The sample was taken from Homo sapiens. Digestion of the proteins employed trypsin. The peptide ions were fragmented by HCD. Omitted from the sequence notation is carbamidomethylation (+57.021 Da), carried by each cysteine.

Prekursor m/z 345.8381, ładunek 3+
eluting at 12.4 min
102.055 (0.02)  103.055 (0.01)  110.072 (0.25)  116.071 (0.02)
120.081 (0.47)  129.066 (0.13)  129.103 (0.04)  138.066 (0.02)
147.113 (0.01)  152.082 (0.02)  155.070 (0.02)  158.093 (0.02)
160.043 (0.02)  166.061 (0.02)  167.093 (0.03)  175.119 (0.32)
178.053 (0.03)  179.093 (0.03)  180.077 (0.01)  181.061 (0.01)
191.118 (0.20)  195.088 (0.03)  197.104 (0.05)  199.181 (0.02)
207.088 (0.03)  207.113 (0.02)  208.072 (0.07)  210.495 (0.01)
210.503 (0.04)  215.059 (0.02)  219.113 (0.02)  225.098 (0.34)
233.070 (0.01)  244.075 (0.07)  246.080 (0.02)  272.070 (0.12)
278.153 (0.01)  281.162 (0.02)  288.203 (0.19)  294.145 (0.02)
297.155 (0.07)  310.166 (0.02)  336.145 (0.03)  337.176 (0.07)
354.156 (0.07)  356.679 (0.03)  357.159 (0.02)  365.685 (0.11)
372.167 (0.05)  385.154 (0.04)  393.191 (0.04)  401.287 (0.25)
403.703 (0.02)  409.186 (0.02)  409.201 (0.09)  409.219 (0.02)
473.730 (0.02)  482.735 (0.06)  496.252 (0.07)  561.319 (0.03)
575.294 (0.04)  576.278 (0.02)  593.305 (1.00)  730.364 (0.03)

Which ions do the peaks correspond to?
| m/z | ion |
|---|---|
| 593.305 | y5 |
| 120.081 | F immonium |
| 225.098 | internal-SH |
| 175.119 | y1 |
| 110.072 | H immonium |
| 191.118 | a2 |
| 365.685 | y6(2+) |
| 409.201 | y7(2+) |
| 496.252 | y4 |
| 354.156 | internal-FSH-18 |
| 297.155 | y5(2+) |
| 482.735 | y8(2+) |
| 372.167 | internal-FSH |
| 197.104 | internal-SH-28 |
| 575.294 | y5-18 |
| 356.679 | y6-18(2+) |
| 730.364 | y6 |
| 207.088 | internal-SH-18 |
| 409.219 | y3 |
| 158.093 | y1-17 |
| 576.278 | y5-17 |
| 409.186 | internal-SHPS |
| 473.730 | y8-18(2+) |
| 219.113 | b2 |
| 278.153 | a3 |

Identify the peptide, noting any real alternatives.
  AFSHPSSFR, 0.99

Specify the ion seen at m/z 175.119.
The peak at m/z 175.119 is assigned to y1, which represents the last residue (R), charge 1+.

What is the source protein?
Zinc finger protein 555 (ZNF555, Q8NEP9), residues 404 to 412.

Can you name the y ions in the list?
y1, y3, y4, y5, y6, y7 and y8.